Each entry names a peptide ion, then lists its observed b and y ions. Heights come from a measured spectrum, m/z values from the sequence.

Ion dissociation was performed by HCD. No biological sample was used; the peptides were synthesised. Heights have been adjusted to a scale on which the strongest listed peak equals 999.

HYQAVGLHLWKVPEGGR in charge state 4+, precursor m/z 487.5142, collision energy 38
{1041.584, 43}[y9] {1019.542, 44}[b9] {928.500, 132}[y8] {906.458, 63}[b8] {769.399, 230}[b7]
{742.421, 116}[y7] {656.315, 105}[b6] {646.367, 37}[y11++] {614.326, 118}[y6] {603.314, 16}[b10++]
{599.294, 54}[b5] {515.257, 999}[y5] {510.275, 79}[b9++] {500.225, 169}[b4] {478.266, 36}[b12+++]
{453.733, 340}[b8++] {429.188, 97}[b3] {418.204, 400}[y4] {301.130, 241}[b2] {289.162, 450}[y3]
{258.132, 340}[y5++] {175.119, 152}[y1]

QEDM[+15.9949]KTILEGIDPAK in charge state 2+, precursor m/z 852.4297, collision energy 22
{1389.657, 420}[b12] {1056.594, 90}[y10] {955.546, 76}[y9] {862.398, 77}[b7] {842.462, 211}[y8]
{788.400, 46}[y14++] {779.377, 68}[b14++] {729.378, 168}[y7] {723.879, 192}[y13++] {666.366, 162}[y12++]
{600.335, 171}[y6] {430.230, 79}[y4] {315.203, 999}[y3] {147.113, 80}[y1]

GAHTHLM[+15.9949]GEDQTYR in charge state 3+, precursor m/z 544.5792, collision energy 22
{1015.415, 128}[y8] {868.380, 542}[y7] {811.358, 59}[y6] {752.336, 411}[y12++] {683.806, 862}[y11++]
{682.315, 454}[y5] {647.778, 167}[b12++] {633.283, 182}[y10++] {617.315, 150}[b6] {597.254, 205}[b11++]
{567.289, 342}[y4] {564.753, 469}[y9++] {533.225, 999}[b10++] {508.211, 299}[y8++] {504.231, 351}[b5]
{475.711, 451}[b9++] {439.230, 143}[y3] {411.190, 100}[b8++] {382.679, 713}[b7++] {338.182, 81}[y2]
{309.161, 304}[b6++] {266.125, 242}[b3] {175.119, 102}[y1] {129.066, 63}[b2]

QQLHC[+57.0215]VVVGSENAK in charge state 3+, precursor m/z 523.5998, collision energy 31
{1062.525, 40}[y10] {902.494, 51}[y9] {865.435, 102}[b7] {803.426, 321}[y8] {766.366, 133}[b6]
{711.843, 16}[b13++] {704.357, 883}[y7] {667.298, 77}[b5] {656.838, 38}[y12++] {605.289, 999}[y6]
{600.296, 35}[y11++] {548.267, 113}[y5] {507.267, 31}[b4] {461.235, 47}[y4] {433.221, 60}[b7++]
{383.687, 162}[b6++] {352.682, 48}[y7++] {334.153, 139}[b5++] {332.193, 94}[y3] {274.637, 9}[y5++]
{257.124, 30}[b2] {254.137, 5}[b4++] {218.150, 37}[y2] {147.113, 28}[y1]

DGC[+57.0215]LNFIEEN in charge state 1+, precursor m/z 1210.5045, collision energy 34
{820.366, 120}[b7] {707.282, 892}[b6] {560.213, 276}[b5] {446.170, 188}[b4] {333.086, 999}[b3]
{133.061, 90}[y1]

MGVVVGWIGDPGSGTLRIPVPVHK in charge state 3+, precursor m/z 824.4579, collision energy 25
{1457.859, 38}[y14] {1092.618, 67}[y21++] {1043.084, 408}[y20++] {1014.508, 55}[b10] {993.550, 999}[y19++]
{965.039, 251}[y18++] {899.481, 43}[b9] {871.999, 336}[y17++] {842.459, 81}[b8] {815.457, 646}[y16++]
{786.946, 92}[y15++] {729.433, 594}[y14++] {676.414, 27}[y6] {543.296, 71}[b6] {486.274, 210}[b5]
{480.293, 55}[y4] {387.206, 329}[b4] {288.138, 239}[b3] {284.172, 35}[y2] {189.069, 41}[b2]
{147.113, 27}[y1]

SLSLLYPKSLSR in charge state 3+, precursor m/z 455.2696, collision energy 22
{963.562, 7}[y8] {850.478, 14}[y7] {687.415, 59}[y6] {638.885, 21}[y11++] {595.345, 1}[b11++]
{590.362, 4}[y5] {582.343, 999}[y10++] {551.829, 1}[b10++] {538.827, 64}[y9++] {514.324, 1}[b5]
{482.285, 67}[y8++] {462.267, 9}[y4] {425.743, 51}[y7++] {401.239, 2}[b4] {375.235, 2}[y3]
{344.211, 24}[y6++] {295.685, 2}[y5++] {288.155, 13}[b3] {262.151, 2}[y2] {201.123, 143}[b2]
{175.119, 2}[y1]

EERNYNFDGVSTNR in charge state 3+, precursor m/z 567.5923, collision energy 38
{1224.528, 3}[b10] {1125.460, 74}[b9] {1068.438, 58}[b8] {1009.470, 7}[y9] {953.411, 17}[b7]
{895.427, 55}[y8] {806.343, 253}[b6] {786.363, 4}[y13++] {748.358, 253}[y7] {721.842, 9}[y12++]
{692.300, 106}[b5] {656.284, 7}[b11++] {633.331, 565}[y6] {576.310, 96}[y5] {529.237, 98}[b4]
{477.242, 999}[y4] {415.194, 61}[b3] {403.675, 9}[b6++] {390.210, 135}[y3] {374.683, 2}[y7++]
{346.654, 6}[b5++] {289.162, 62}[y2] {288.659, 4}[y5++] {265.122, 2}[b4++] {259.092, 11}[b2]
{239.124, 5}[y4++] {175.119, 144}[y1]

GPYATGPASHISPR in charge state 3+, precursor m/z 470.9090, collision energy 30
{1022.538, 75}[y10] {921.490, 121}[y9] {864.469, 120}[y8] {767.416, 77}[y7] {696.379, 246}[y6]
{677.349, 55}[y13++] {628.823, 349}[y12++] {609.347, 192}[y5] {570.278, 58}[b12++] {547.291, 614}[y11++]
{511.773, 999}[y10++] {490.230, 48}[b5] {472.288, 272}[y4] {470.220, 270}[b10++] {461.249, 872}[y9++]
{432.738, 474}[y8++] {389.182, 141}[b4] {384.212, 51}[y7++] {359.204, 366}[y3] {348.693, 69}[y6++]
{318.145, 262}[b3] {305.177, 127}[y5++] {272.172, 114}[y2] {175.119, 131}[y1] {155.081, 693}[b2]

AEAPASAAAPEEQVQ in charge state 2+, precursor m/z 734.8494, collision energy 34
{1223.554, 22}[b13] {1197.575, 8}[y12] {1095.495, 21}[b12] {966.453, 19}[b11] {837.410, 8}[b10]
{800.378, 89}[y7] {740.357, 250}[b9] {729.341, 404}[y6] {669.320, 290}[b8] {632.289, 7}[y5]
{598.283, 204}[b7] {527.246, 131}[b6] {503.246, 38}[y4] {440.214, 84}[b5] {374.203, 56}[y3]
{369.177, 76}[b4] {272.124, 217}[b3] {246.145, 440}[y2] {201.087, 360}[b2] {147.076, 999}[y1]

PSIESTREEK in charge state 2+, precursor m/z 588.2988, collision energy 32
{1078.537, 999}[y9] {991.505, 630}[y8] {900.442, 207}[b8] {878.421, 951}[y7] {749.379, 573}[y6]
{539.772, 571}[y9++] {515.246, 315}[b9++] {496.256, 323}[y8++] {427.219, 202}[b4] {185.092, 619}[b2]
{147.113, 414}[y1]

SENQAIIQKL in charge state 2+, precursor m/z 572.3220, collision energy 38
{927.562, 50}[y8] {685.461, 160}[y6] {643.305, 60}[b6] {614.424, 174}[y5] {530.221, 195}[b5]
{501.340, 319}[y4] {459.183, 110}[b4] {388.255, 250}[y3] {331.125, 169}[b3] {260.197, 999}[y2]
{217.082, 556}[b2] {132.102, 70}[y1]

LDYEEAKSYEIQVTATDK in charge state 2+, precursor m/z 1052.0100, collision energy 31
{1711.839, 54}[y15] {1582.796, 119}[y14] {1568.748, 88}[b13] {1469.679, 95}[b12] {1453.753, 275}[y13]
{1382.716, 409}[y12] {1341.621, 200}[b11] {1254.621, 999}[y11] {1228.537, 243}[b10] {1167.589, 331}[y10]
{1099.494, 83}[b9] {1004.526, 283}[y9] {995.468, 73}[y17++] {937.955, 457}[y16++] {936.431, 203}[b8]
{875.483, 251}[y8] {856.423, 118}[y15++] {849.399, 116}[b7] {791.902, 131}[y14++] {784.878, 32}[b13++]
{762.399, 324}[y7] {735.343, 70}[b12++] {727.380, 92}[y13++] {721.304, 258}[b6] {691.862, 74}[y12++]
{650.267, 244}[b5] {634.341, 347}[y6] {614.772, 74}[b10++] {535.272, 798}[y5] {521.224, 240}[b4]
{434.225, 400}[y4] {392.182, 262}[b3] {363.187, 490}[y3] {262.140, 297}[y2] {229.118, 199}[b2]
{147.113, 238}[y1]